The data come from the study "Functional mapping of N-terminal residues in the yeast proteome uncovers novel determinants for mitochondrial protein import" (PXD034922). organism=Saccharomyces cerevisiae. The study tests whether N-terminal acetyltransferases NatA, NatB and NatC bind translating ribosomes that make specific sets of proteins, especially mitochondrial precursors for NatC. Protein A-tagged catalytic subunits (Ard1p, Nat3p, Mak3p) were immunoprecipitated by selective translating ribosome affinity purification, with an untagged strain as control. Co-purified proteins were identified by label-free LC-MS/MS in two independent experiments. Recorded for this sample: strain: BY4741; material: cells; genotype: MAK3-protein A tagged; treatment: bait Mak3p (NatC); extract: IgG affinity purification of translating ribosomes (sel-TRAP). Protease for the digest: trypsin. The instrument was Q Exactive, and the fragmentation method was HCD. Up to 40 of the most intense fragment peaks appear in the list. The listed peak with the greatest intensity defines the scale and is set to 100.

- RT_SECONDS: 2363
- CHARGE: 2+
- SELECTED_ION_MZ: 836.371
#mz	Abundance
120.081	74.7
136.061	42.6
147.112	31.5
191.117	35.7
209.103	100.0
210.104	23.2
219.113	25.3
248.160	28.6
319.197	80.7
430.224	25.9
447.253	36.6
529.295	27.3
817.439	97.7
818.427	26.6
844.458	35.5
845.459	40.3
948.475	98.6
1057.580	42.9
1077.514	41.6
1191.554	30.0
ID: FAM[Oxidation]DNEMEQLQATK, probability 0.99
Elemental formula: C69H110N18O26S2 | Intensity explained: 64% | Cleavages seen: 9 of 13 | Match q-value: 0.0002 | From protein: N-alpha-acetyltransferase 35, NatC auxiliary subunit (MAK10, Q02197) | Location: 520-533 | Organism: Saccharomyces cerevisiae
Explained peaks: imm(F) (120.081), y1 (147.112), a2 (191.117), b2 (219.113), y2 (248.160), y3 (319.197), y4-NH3 (430.224), y4 (447.253), y7 (817.439), y8 (948.475), y9 (1077.514), y10 (1191.554)